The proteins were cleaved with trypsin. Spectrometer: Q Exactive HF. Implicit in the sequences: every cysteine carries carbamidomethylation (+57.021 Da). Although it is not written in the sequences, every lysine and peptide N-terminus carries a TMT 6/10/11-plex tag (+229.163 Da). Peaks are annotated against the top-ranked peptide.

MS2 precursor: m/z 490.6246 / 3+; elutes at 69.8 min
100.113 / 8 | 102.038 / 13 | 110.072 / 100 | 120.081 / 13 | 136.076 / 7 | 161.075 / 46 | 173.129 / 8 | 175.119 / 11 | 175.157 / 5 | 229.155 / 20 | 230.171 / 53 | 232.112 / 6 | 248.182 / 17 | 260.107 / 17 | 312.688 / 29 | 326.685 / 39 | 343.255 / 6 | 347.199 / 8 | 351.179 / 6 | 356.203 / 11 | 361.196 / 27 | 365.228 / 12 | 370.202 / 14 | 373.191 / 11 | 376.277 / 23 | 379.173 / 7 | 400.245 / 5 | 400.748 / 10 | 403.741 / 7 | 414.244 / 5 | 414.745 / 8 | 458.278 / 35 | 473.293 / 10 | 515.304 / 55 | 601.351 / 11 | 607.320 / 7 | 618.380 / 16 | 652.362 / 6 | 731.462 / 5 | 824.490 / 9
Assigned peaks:
y1 376.277
y3 618.380
y4 731.462
b1 343.255
b3 515.304
b4 652.362
b4++ 326.685
b5++ 370.202
y2-NH3 473.293
y3-NH3 601.351
y5-H2O++ 400.748
b5-H2O++ 361.196
Imm-H 110.072
cleaved tag 230.171
Peptide matches: {"LGDHSLQNK": 0.99}
Backbone bonds with an ion: 6 of 8
Precursor neutral mass: 1468.852 Da